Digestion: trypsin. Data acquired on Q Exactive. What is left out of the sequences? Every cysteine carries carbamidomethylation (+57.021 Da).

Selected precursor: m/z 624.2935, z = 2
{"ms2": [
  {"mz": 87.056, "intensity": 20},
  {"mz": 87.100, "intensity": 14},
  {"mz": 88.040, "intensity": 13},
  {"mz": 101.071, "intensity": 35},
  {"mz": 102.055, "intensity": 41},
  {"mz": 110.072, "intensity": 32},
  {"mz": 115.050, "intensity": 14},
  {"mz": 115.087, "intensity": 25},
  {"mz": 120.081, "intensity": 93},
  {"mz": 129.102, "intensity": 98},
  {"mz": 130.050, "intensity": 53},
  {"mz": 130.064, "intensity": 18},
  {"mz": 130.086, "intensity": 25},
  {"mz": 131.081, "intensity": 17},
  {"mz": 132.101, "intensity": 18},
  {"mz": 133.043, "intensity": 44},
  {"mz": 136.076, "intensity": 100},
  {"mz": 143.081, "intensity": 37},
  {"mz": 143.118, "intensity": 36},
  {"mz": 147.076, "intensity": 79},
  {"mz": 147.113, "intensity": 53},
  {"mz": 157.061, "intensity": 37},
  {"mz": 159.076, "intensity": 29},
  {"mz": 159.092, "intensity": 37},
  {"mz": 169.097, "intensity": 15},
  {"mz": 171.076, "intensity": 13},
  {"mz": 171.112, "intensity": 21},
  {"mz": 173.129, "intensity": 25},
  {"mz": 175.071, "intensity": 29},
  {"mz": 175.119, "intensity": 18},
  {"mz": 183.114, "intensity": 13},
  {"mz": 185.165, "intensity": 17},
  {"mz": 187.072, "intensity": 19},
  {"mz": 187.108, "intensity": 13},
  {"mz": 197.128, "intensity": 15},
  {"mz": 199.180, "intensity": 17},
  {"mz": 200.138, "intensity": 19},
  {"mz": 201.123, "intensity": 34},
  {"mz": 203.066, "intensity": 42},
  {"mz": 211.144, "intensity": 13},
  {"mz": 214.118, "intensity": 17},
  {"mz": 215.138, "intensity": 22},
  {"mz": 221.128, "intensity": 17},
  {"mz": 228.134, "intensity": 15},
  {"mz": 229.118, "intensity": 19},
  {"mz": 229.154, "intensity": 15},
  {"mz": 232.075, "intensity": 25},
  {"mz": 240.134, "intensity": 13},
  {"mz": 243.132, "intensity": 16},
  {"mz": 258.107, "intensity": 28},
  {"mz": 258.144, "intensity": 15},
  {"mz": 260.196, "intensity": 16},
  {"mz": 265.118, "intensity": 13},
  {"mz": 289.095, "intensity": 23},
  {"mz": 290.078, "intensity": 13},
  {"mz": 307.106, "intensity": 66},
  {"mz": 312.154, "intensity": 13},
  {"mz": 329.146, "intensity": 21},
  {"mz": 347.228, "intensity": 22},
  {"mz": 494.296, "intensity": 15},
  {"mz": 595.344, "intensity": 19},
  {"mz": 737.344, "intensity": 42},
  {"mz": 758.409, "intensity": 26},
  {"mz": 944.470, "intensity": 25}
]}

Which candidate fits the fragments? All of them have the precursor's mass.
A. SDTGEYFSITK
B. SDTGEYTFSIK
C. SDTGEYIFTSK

B - SDTGEYTFSIK. Matched b and y ions stand at 5 for A, 8 for B and 5 for C.

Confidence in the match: 0.99
Explained peaks:
* 88.040 = imm. D
* 102.055 = imm. E
* 120.081 = imm. F
* 129.102 = y1-H2O
* 130.086 = y1-NH3
* 136.076 = imm. Y
* 147.113 = y1
* 175.071 = a2
* 203.066 = b2
* 260.196 = y2
* 347.228 = y3
* 494.296 = y4
* 595.344 = y5
* 758.409 = y6
* 944.470 = y8